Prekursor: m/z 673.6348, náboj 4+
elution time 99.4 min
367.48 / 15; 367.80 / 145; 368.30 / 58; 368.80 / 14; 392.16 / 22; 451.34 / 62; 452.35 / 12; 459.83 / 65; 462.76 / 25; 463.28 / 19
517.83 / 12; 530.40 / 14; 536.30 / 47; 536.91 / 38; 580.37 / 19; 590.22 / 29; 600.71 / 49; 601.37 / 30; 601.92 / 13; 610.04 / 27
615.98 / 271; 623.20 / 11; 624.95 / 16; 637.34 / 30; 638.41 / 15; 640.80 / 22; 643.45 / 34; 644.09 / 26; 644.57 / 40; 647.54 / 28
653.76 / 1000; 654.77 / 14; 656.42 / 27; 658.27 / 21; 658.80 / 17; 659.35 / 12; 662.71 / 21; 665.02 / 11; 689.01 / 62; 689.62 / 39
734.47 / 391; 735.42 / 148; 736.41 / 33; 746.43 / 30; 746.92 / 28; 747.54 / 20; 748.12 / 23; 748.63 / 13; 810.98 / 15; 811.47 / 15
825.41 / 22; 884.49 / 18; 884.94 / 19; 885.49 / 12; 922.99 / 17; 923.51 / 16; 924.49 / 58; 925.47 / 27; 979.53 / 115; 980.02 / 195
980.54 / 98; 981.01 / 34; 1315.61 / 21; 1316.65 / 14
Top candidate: [TMTpro]-MFEIVFEDPK[TMTpro]IPGEK[TMTpro]
How sure: 99%
Lower-ranked matches: none
Modifications: a TMTpro tag on the N-terminus, a TMTpro tag on K10 and a TMTpro tag on K15; Elemental formula: C107[13C]21H202N20[15N]6O33S; Matched intensity: 33%; Backbone bonds with an ion: 7 of 14; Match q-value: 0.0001; From protein: Bifunctional glutamate/proline--tRNA ligase (EPRS1, P07814); Residues: 1251-1265; Organism: Homo sapiens; Precursor neutral mass: 2690.510 Da
What each peak is: {"367.80": "y4++", "451.34": "y1+", "452.35": "y1+ M+1", "637.34": "y3+", "638.41": "y3+ M+1", "658.27": "b8++", "689.01": "y7++", "734.47": "y4+", "735.42": "y4+ M+1", "746.43": "y8++", "825.41": "b4+", "924.49": "b5+", "925.47": "b5+ M+1", "980.02": "b11++", "1315.61": "b8+", "1316.65": "b8+ M+1"}

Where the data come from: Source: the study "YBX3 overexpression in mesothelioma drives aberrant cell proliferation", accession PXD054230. Species sampled: Homo sapiens. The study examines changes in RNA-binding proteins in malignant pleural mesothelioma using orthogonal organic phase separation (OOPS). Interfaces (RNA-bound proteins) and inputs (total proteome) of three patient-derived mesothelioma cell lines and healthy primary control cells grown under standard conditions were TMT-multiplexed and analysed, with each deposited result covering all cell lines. OOPS (AGPC phase partition) interfaces and inputs solubilised in RapiGest, reduced, alkylated, trypsin digested, TMTpro labelled, high-pH reverse-phase fractionated; nano-LC C18 on Orbitrap Eclipse, DDA with TMT MS2/MS3. The sample: material: cultured cells; mixed conditions: mesothelioma patient-derived cell lines 7T, 8T, 13T and healthy primary control cells. The proteins had been digested by trypsin. The fragmentation method was CID. Fragment masses are of low resolution, good to about 0.5 m/z.